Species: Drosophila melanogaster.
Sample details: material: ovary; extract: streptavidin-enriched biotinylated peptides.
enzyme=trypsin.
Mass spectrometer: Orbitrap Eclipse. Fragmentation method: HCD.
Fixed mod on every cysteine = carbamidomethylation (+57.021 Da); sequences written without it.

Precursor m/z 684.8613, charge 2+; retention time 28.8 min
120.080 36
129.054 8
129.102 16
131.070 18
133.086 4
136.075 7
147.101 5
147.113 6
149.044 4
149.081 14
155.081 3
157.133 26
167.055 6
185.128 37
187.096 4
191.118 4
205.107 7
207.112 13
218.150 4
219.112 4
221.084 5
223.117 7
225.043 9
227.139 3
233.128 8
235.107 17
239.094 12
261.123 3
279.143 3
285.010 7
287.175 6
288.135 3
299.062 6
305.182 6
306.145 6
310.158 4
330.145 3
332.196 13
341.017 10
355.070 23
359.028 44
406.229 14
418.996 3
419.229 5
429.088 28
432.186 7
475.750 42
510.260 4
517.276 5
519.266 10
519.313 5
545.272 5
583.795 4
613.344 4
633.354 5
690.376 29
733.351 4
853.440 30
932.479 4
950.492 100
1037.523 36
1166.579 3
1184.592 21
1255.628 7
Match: IAFSPYGNITSAK - 99%
PTMs: none | Elemental formula: C63H97N15O19 | Monoisotopic mass: 1367.7085 Da | Matched intensity: 68% | Cleavages seen: 12 of 12 | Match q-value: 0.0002 | Protein: Polyadenylate-binding protein (pAbp, P21187) | Residues: 305-317 | Protein's organism: Drosophila melanogaster | Precursor neutral mass: 1367.708 Da | Stretches of unproven order: none
Peaks accounted for:
- imm F, 120.080
- y1-H2O, 129.102
- imm Y, 136.075
- y1, 147.113
- a2, 157.133
- b2, 185.128
- AF-CO internal, 191.118
- FS-CO internal, 207.112
- y2, 218.150
- AF internal, 219.112
- PY-CO internal, 233.128
- FS internal, 235.107
- PY internal, 261.123
- AFS-H2O internal, 288.135
- y3, 305.182
- AFS internal, 306.145
- b3, 332.196
- y4, 406.229
- b4, 419.229
- PYGN internal, 432.186
- y9^2+, 475.750
- y10-H2O^2+, 510.260
- y10^2+, 519.266
- y5, 519.313
- PYGNI internal, 545.272
- y11-H2O^2+, 583.795
- y6, 633.354
- y7, 690.376
- y8, 853.440
- y9-H2O, 932.479
- y9, 950.492
- y10, 1037.523
- y11-H2O, 1166.579
- y11, 1184.592
- y12, 1255.628